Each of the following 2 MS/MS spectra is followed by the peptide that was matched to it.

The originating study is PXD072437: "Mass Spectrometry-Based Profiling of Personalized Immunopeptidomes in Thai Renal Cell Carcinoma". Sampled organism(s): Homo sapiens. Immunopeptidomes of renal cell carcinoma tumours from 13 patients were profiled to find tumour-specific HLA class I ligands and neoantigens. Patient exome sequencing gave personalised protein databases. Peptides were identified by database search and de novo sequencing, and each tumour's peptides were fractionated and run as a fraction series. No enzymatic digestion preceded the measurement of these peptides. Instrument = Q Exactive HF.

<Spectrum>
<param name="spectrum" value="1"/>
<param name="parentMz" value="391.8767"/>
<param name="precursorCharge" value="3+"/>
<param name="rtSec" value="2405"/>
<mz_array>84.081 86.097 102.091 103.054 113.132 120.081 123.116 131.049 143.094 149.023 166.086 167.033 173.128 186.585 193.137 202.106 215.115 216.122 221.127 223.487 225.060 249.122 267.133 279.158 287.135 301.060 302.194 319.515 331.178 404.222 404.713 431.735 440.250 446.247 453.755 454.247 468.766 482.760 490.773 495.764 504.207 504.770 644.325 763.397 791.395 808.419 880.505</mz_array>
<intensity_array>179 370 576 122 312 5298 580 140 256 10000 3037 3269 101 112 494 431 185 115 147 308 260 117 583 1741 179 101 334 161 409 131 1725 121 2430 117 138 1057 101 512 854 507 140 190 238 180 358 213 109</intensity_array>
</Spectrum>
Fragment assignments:
* 166.086 = y1
* 267.133 = y2
* 331.178 = b6^2
* 808.419 = b7
* 404.713 = b7^2
* 454.247 = b8^2
* 504.770 = b9^2
* 249.122 = y2-18
* 644.325 = b6-17
* 791.395 = b7-17
* 495.764 = b9-18^2
* 120.081 = imm. F
Plausible peptides:
1) RSRGFGFVTF: 0.90

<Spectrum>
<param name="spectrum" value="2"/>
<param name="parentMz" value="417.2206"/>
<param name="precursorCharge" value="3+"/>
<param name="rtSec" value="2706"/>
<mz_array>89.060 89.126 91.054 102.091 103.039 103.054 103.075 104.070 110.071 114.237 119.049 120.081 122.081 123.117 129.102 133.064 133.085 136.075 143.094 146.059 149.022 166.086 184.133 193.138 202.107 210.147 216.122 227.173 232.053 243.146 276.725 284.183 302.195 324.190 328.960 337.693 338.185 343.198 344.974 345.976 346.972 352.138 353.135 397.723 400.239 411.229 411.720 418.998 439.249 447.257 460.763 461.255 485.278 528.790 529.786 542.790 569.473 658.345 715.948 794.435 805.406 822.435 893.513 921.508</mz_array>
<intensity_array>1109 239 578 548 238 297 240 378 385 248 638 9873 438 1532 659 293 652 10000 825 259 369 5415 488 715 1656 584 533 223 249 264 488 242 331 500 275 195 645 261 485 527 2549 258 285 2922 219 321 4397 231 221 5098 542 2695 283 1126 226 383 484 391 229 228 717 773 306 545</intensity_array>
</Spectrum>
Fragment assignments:
* 166.086 = y1
* 400.239 = b3
* 338.185 = b6^2
* 822.435 = b7
* 411.720 = b7^2
* 921.508 = b8
* 461.255 = b8^2
* 542.790 = b9^2
* 439.249 = b4-18
* 658.345 = b6-17
* 805.406 = b7-17
* 794.435 = a7
* 893.513 = a8
* 120.081 = imm. F
* 136.075 = imm. Y
Plausible peptides:
1) RSRGFAFVYF: 0.95